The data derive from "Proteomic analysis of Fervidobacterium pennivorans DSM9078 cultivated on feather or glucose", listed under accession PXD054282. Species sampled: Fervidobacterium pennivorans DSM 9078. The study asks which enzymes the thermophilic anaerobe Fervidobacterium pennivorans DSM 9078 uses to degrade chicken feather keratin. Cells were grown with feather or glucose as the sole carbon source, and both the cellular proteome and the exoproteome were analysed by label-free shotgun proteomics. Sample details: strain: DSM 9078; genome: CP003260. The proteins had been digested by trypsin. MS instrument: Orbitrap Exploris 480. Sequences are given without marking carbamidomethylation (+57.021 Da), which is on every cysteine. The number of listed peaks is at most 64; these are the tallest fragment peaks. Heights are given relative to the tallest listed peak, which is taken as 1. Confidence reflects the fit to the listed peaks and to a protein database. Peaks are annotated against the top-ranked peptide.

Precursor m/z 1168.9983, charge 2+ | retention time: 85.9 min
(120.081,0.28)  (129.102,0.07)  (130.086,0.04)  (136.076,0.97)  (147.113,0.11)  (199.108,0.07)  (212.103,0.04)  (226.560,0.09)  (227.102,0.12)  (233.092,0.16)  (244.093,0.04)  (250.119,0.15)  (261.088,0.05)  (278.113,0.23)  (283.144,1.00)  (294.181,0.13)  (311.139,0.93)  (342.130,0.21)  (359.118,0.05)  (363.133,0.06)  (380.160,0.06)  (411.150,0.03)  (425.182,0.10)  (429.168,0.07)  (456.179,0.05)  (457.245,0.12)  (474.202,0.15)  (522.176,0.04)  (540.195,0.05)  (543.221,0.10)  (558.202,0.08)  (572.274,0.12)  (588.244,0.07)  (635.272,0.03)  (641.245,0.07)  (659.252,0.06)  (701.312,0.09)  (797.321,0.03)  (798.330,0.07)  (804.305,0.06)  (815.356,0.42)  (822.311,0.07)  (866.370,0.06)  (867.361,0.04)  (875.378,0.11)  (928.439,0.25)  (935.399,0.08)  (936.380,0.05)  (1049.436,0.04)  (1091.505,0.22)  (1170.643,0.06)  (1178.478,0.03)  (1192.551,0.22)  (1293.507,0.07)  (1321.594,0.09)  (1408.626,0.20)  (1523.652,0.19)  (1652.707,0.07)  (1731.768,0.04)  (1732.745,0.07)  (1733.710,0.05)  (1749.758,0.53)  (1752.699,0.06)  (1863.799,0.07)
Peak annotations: y1 +K 147.11, y2 +F 294.18, y3 +Y 457.25, y4 +D 572.27, y5 +E 701.31, y6 +N 815.36, y7 +I 928.44, y8 +Y 1091.51, y9 +T 1192.55, y10 +E 1321.59, y11 +S 1408.63, y12 +D 1523.65, y13 +E 1652.71, y14 +P 1749.76, y14²⁺ 875.38, y15 +N 1863.80, b2 +YF 311.14, b3 +Y 474.20, b4 +N 588.24, y1-H2O 129.10, y1-NH3 130.09, y6-NH3 798.33, y14-H2O²⁺ 866.37, b6-NH3 797.32, a2 283.14, internal PE-CO 199.11, internal NP 212.10, internal PE 227.10, internal NE 244.09, internal YN-CO 250.12, internal YN 278.11, internal PED 342.13, internal NED 359.12, internal FYN 425.18, internal PEDSE 558.20, internal PEDSET 659.25, imm F 120.08, imm Y 136.08
ID: YFYNPEDSETYINEDYFK
Confidence: very strong
Modified residues: none
Chemical formula: C109H141N21O37
Calculated mass: 2335.9797 Da
Source protein: Maltose/maltodextrin transport system permease protein (Ferpe_0983, H9UC50)